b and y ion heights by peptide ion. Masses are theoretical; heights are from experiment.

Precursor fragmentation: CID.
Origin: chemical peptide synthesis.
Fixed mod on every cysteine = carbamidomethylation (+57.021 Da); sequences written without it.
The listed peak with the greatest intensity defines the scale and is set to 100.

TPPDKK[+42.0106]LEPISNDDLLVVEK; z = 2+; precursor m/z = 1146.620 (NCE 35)
m/z 375.2238, abundance 7, assignment y(3)
m/z 411.1874, abundance 2, assignment b(4)
m/z 474.2922, abundance 8, assignment y(4)
m/z 539.2824, abundance 5, assignment b(5)
m/z 587.3763, abundance 4, assignment y(5)
m/z 624.8453, abundance 5, assignment b(11)^2
m/z 700.4603, abundance 15, assignment y(6)
m/z 709.3879, abundance 6, assignment b(6)
m/z 735.8879, abundance 1, assignment y(13)^2
m/z 739.3803, abundance 2, assignment b(13)^2
m/z 815.4873, abundance 15, assignment y(7)
m/z 822.4720, abundance 21, assignment b(7)
m/z 853.4358, abundance 2, assignment b(15)^2
m/z 909.9778, abundance 3, assignment b(16)^2
m/z 930.5142, abundance 3, assignment y(8)
m/z 941.5302, abundance 34, assignment y(16)^2
m/z 951.5146, abundance 67, assignment b(8)
m/z 959.5120, abundance 5, assignment b(17)^2
m/z 999.0437, abundance 2, assignment y(17)^2
m/z 1009.0463, abundance 9, assignment b(18)^2
m/z 1044.5571, abundance 4, assignment y(9)
m/z 1047.5701, abundance 53, assignment y(18)^2
m/z 1048.5674, abundance 8, assignment b(9)
m/z 1073.5675, abundance 9, assignment b(19)^2
m/z 1096.0964, abundance 25, assignment y(19)^2
m/z 1131.5892, abundance 21, assignment y(10)
m/z 1161.6514, abundance 10, assignment b(10)
m/z 1244.6732, abundance 2, assignment y(11)
m/z 1248.6835, abundance 3, assignment b(11)
m/z 1341.7261, abundance 100, assignment y(12)
m/z 1362.7263, abundance 2, assignment b(12)
m/z 1470.7687, abundance 21, assignment y(13)
m/z 1477.7533, abundance 10, assignment b(13)
m/z 1583.8527, abundance 16, assignment y(14)
m/z 1592.7803, abundance 11, assignment b(14)
m/z 1705.8643, abundance 4, assignment b(15)
m/z 1753.9583, abundance 12, assignment y(15)
m/z 1818.9484, abundance 8, assignment b(16)
m/z 1882.0532, abundance 1, assignment y(16)
m/z 1918.0168, abundance 9, assignment b(17)
m/z 1997.0801, abundance 5, assignment y(17)

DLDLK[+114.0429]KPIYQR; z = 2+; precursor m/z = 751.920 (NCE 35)
m/z 229.1183, abundance 2, assignment b(2)
m/z 303.1775, abundance 3, assignment y(2)
m/z 344.1452, abundance 18, assignment b(3)
m/z 457.2293, abundance 6, assignment b(4)
m/z 466.2408, abundance 13, assignment y(3)
m/z 523.8089, abundance 10, assignment y(7)^2
m/z 579.3250, abundance 3, assignment y(4)
m/z 580.3510, abundance 54, assignment y(8)^2
m/z 637.8644, abundance 21, assignment y(9)^2
m/z 676.3777, abundance 100, assignment y(5)
m/z 694.4064, abundance 37, assignment y(10)^2
m/z 699.3672, abundance 23, assignment b(5)
m/z 804.4727, abundance 53, assignment y(6)
m/z 827.4622, abundance 4, assignment b(6)
m/z 1037.5990, abundance 6, assignment b(8)
m/z 1046.6106, abundance 18, assignment y(7)
m/z 1159.6946, abundance 2, assignment y(8)
m/z 1200.6624, abundance 2, assignment b(9)
m/z 1274.7216, abundance 2, assignment y(9)
m/z 1328.7208, abundance 2, assignment b(10)

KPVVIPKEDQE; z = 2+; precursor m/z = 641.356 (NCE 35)
m/z 226.1550, abundance 8, assignment b(2)
m/z 276.1190, abundance 5, assignment y(2)
m/z 325.2234, abundance 10, assignment b(3)
m/z 373.1718, abundance 1, assignment y(6)^2
m/z 381.7654, abundance 5, assignment b(7)^2
m/z 391.1460, abundance 2, assignment y(3)
m/z 424.2918, abundance 19, assignment b(4)
m/z 503.8002, abundance 6, assignment b(9)^2
m/z 520.1885, abundance 7, assignment y(4)
m/z 537.3759, abundance 62, assignment b(5)
m/z 567.8295, abundance 16, assignment b(10)^2
m/z 577.3086, abundance 27, assignment y(10)^2
m/z 634.4286, abundance 2, assignment b(6)
m/z 648.2835, abundance 2, assignment y(5)
m/z 745.3363, abundance 100, assignment y(6)
m/z 762.5236, abundance 5, assignment b(7)
m/z 858.4203, abundance 37, assignment y(7)
m/z 891.5662, abundance 5, assignment b(8)
m/z 957.4888, abundance 35, assignment y(8)
m/z 1006.5931, abundance 23, assignment b(9)
m/z 1056.5571, abundance 19, assignment y(9)
m/z 1153.6100, abundance 30, assignment y(10)

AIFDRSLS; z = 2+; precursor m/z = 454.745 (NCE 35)
m/z 185.1284, abundance 26, assignment b(2)
m/z 219.1339, abundance 2, assignment y(2)
m/z 306.1660, abundance 1, assignment y(3)
m/z 332.1969, abundance 4, assignment b(3)
m/z 345.6821, abundance 1, assignment b(6)^2
m/z 362.6848, abundance 24, assignment y(6)^2
m/z 402.2242, abundance 30, assignment b(7)^2
m/z 419.2269, abundance 4, assignment y(7)^2
m/z 462.2671, abundance 2, assignment y(4)
m/z 577.2940, abundance 12, assignment y(5)
m/z 603.3250, abundance 3, assignment b(5)
m/z 690.3569, abundance 7, assignment b(6)
m/z 724.3624, abundance 100, assignment y(6)
m/z 803.4410, abundance 27, assignment b(7)

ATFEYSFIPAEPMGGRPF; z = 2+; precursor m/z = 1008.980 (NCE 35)
m/z 533.2831, abundance 1, assignment y(5)
m/z 612.2664, abundance 1, assignment b(5)
m/z 761.3763, abundance 20, assignment y(7)
m/z 846.3668, abundance 5, assignment b(7)
m/z 877.9140, abundance 1, assignment b(16)^2
m/z 890.4189, abundance 4, assignment y(8)
m/z 959.4509, abundance 27, assignment b(8)
m/z 961.4560, abundance 5, assignment y(9)
m/z 1058.5088, abundance 100, assignment y(10)
m/z 1127.5408, abundance 2, assignment b(10)
m/z 1171.5929, abundance 11, assignment y(11)
m/z 1256.5834, abundance 6, assignment b(11)
m/z 1318.6613, abundance 3, assignment y(12)
m/z 1405.6932, abundance 3, assignment y(13)
m/z 1754.8207, abundance 2, assignment b(16)

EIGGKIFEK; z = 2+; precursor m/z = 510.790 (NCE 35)
m/z 147.1128, abundance 5, assignment y(1)
m/z 243.1339, abundance 12, assignment b(2)
m/z 276.1554, abundance 8, assignment y(2)
m/z 332.7050, abundance 1, assignment y(5)^2
m/z 357.1768, abundance 3, assignment b(4)
m/z 361.2158, abundance 4, assignment y(6)^2
m/z 389.7265, abundance 58, assignment y(7)^2
m/z 423.2238, abundance 20, assignment y(3)
m/z 437.7371, abundance 2, assignment b(8)^2
m/z 446.2686, abundance 62, assignment y(8)^2
m/z 485.2718, abundance 2, assignment b(5)
m/z 536.3079, abundance 19, assignment y(4)
m/z 598.3559, abundance 4, assignment b(6)
m/z 664.4028, abundance 5, assignment y(5)
m/z 721.4243, abundance 7, assignment y(6)
m/z 745.4243, abundance 4, assignment b(7)
m/z 778.4457, abundance 100, assignment y(7)
m/z 874.4669, abundance 17, assignment b(8)
m/z 891.5298, abundance 3, assignment y(8)

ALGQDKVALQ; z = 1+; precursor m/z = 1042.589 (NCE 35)
m/z 485.2354, abundance 5, assignment b(5)
m/z 558.3610, abundance 5, assignment y(5)
m/z 613.3304, abundance 10, assignment b(6)
m/z 673.3879, abundance 3, assignment y(6)
m/z 712.3988, abundance 64, assignment b(7)
m/z 783.4359, abundance 29, assignment b(8)
m/z 858.4680, abundance 7, assignment y(8)
m/z 896.5200, abundance 100, assignment b(9)

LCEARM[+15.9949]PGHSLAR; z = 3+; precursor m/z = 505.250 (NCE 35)
m/z 175.1190, abundance 2, assignment y(1)
m/z 246.1561, abundance 7, assignment y(2)
m/z 274.1220, abundance 21, assignment b(2)
m/z 292.1692, abundance 10, assignment y(5)^2
m/z 359.2401, abundance 7, assignment y(3)
m/z 369.2063, abundance 10, assignment y(7)^2
m/z 389.1727, abundance 5, assignment b(6)^2
m/z 403.1646, abundance 7, assignment b(3)
m/z 442.7240, abundance 2, assignment y(8)^2
m/z 446.2722, abundance 55, assignment y(4)
m/z 466.2099, abundance 12, assignment b(8)^2
m/z 474.2017, abundance 2, assignment b(4)
m/z 520.7745, abundance 14, assignment y(9)^2
m/z 534.7393, abundance 24, assignment b(9)^2
m/z 556.2931, abundance 31, assignment y(10)^2
m/z 578.2553, abundance 7, assignment b(10)^2
m/z 583.3311, abundance 24, assignment y(5)
m/z 620.8144, abundance 100, assignment y(11)^2
m/z 630.3028, abundance 2, assignment b(5)
m/z 634.7974, abundance 5, assignment b(11)^2
m/z 640.3525, abundance 5, assignment y(6)
m/z 670.3159, abundance 10, assignment b(12)^2
m/z 700.8297, abundance 86, assignment y(12)^2
m/z 737.4053, abundance 10, assignment y(7)
m/z 777.3382, abundance 7, assignment b(6)
m/z 931.4124, abundance 5, assignment b(8)

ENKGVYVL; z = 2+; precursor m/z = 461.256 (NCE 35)
m/z 132.1019, abundance 26, assignment y(1)
m/z 231.1703, abundance 81, assignment y(2)
m/z 394.2336, abundance 93, assignment y(3)
m/z 395.7083, abundance 100, assignment b(7)^2
m/z 396.7343, abundance 30, assignment y(7)^2
m/z 429.2092, abundance 4, assignment b(4)
m/z 493.3021, abundance 4, assignment y(4)
m/z 528.2776, abundance 37, assignment b(5)
m/z 678.4185, abundance 11, assignment y(6)
m/z 691.3409, abundance 41, assignment b(6)
m/z 790.4094, abundance 85, assignment b(7)

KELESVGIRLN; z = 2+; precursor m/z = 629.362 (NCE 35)
m/z 246.1448, abundance 1, assignment y(2)
m/z 258.1448, abundance 11, assignment b(2)
m/z 294.1554, abundance 1, assignment b(5)^2
m/z 336.2136, abundance 2, assignment y(6)^2
m/z 371.2289, abundance 9, assignment b(3)
m/z 372.2003, abundance 6, assignment b(7)^2
m/z 402.2459, abundance 23, assignment y(3)
m/z 428.7424, abundance 3, assignment b(8)^2
m/z 444.2509, abundance 4, assignment y(8)^2
m/z 500.2715, abundance 14, assignment b(4)
m/z 506.7929, abundance 20, assignment b(9)^2
m/z 515.3300, abundance 22, assignment y(4)
m/z 563.3350, abundance 42, assignment b(10)^2
m/z 565.3142, abundance 6, assignment y(10)^2
m/z 572.3515, abundance 100, assignment y(5)
m/z 587.3035, abundance 10, assignment b(5)
m/z 671.4199, abundance 25, assignment y(6)
m/z 686.3719, abundance 19, assignment b(6)
m/z 743.3934, abundance 7, assignment b(7)
m/z 758.4519, abundance 77, assignment y(7)
m/z 856.4775, abundance 11, assignment b(8)
m/z 887.4945, abundance 45, assignment y(8)
m/z 1000.5786, abundance 83, assignment y(9)
m/z 1012.5786, abundance 6, assignment b(9)
m/z 1125.6626, abundance 4, assignment b(10)
m/z 1129.6212, abundance 70, assignment y(10)

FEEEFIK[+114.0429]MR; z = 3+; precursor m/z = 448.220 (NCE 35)
m/z 175.1190, abundance 7, assignment y(1)
m/z 274.6523, abundance 22, assignment y(3)^2
m/z 277.1183, abundance 22, assignment b(2)
m/z 306.1594, abundance 52, assignment y(2)
m/z 331.1943, abundance 16, assignment y(4)^2
m/z 404.7285, abundance 14, assignment y(5)^2
m/z 406.1609, abundance 9, assignment b(3)
m/z 469.2498, abundance 2, assignment y(6)^2
m/z 519.2505, abundance 8, assignment b(7)^2
m/z 533.7711, abundance 33, assignment y(7)^2
m/z 535.2035, abundance 18, assignment b(4)
m/z 548.2973, abundance 100, assignment y(3)
m/z 584.7708, abundance 1, assignment b(8)^2
m/z 598.2924, abundance 13, assignment y(8)^2
m/z 661.3814, abundance 9, assignment y(4)
m/z 682.2719, abundance 47, assignment b(5)
m/z 795.3560, abundance 11, assignment b(6)
m/z 808.4498, abundance 3, assignment y(5)

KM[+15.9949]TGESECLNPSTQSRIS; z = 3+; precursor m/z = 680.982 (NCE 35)
m/z 219.1339, abundance 2, assignment y(2)
m/z 276.1376, abundance 2, assignment b(2)
m/z 375.2350, abundance 4, assignment y(3)
m/z 377.1853, abundance 3, assignment b(3)
m/z 390.1656, abundance 2, assignment b(7)^2
m/z 434.2068, abundance 2, assignment b(4)
m/z 438.2327, abundance 59, assignment y(8)^2
m/z 462.2671, abundance 13, assignment y(4)
m/z 470.1810, abundance 5, assignment b(8)^2
m/z 495.2542, abundance 14, assignment y(9)^2
m/z 526.7230, abundance 18, assignment b(9)^2
m/z 551.7962, abundance 8, assignment y(10)^2
m/z 563.2494, abundance 9, assignment b(5)
m/z 583.7444, abundance 70, assignment b(10)^2
m/z 590.3256, abundance 14, assignment y(5)
m/z 632.2708, abundance 16, assignment b(11)^2
m/z 650.2814, abundance 11, assignment b(6)
m/z 675.7869, abundance 1, assignment b(12)^2
m/z 691.3734, abundance 14, assignment y(6)
m/z 696.3328, abundance 2, assignment y(12)^2
m/z 726.3107, abundance 10, assignment b(13)^2
m/z 739.8488, abundance 2, assignment y(13)^2
m/z 778.4053, abundance 11, assignment y(7)
m/z 779.3240, abundance 10, assignment b(7)
m/z 790.3400, abundance 14, assignment b(14)^2
m/z 804.3701, abundance 2, assignment y(14)^2
m/z 832.8809, abundance 2, assignment y(15)^2
m/z 833.8560, abundance 9, assignment b(15)^2
m/z 875.4581, abundance 74, assignment y(8)
m/z 883.4047, abundance 4, assignment y(16)^2
m/z 911.9066, abundance 100, assignment b(16)^2
m/z 939.3547, abundance 11, assignment b(8)
m/z 956.9224, abundance 18, assignment y(17)^2
m/z 968.4486, abundance 21, assignment b(17)^2
m/z 989.5010, abundance 13, assignment y(9)
m/z 1052.4387, abundance 13, assignment b(9)
m/z 1102.5851, abundance 3, assignment y(10)
m/z 1166.4817, abundance 23, assignment b(10)

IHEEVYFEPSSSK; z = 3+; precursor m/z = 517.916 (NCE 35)
m/z 234.1448, abundance 2, assignment y(2)
m/z 253.1345, abundance 21, assignment y(5)^2
m/z 304.6556, abundance 2, assignment b(5)^2
m/z 317.6558, abundance 4, assignment y(6)^2
m/z 321.1768, abundance 2, assignment y(3)
m/z 380.1928, abundance 1, assignment b(3)
m/z 386.1872, abundance 27, assignment b(6)^2
m/z 391.1900, abundance 45, assignment y(7)^2
m/z 408.2089, abundance 4, assignment y(4)
m/z 459.7214, abundance 34, assignment b(7)^2
m/z 472.7216, abundance 13, assignment y(8)^2
m/z 505.2617, abundance 100, assignment y(5)
m/z 509.2354, abundance 10, assignment b(4)
m/z 524.2427, abundance 17, assignment b(8)^2
m/z 572.7691, abundance 1, assignment b(9)^2
m/z 608.3038, abundance 32, assignment b(5)
m/z 616.2852, abundance 3, assignment b(10)^2
m/z 634.3043, abundance 30, assignment y(6)
m/z 651.2985, abundance 2, assignment y(11)^2
m/z 659.8011, abundance 1, assignment b(11)^2
m/z 703.3171, abundance 2, assignment b(12)^2
m/z 771.3672, abundance 40, assignment b(6)
m/z 781.3727, abundance 33, assignment y(7)
m/z 918.4356, abundance 11, assignment b(7)
m/z 944.4360, abundance 2, assignment y(8)
m/z 1047.4781, abundance 9, assignment b(8)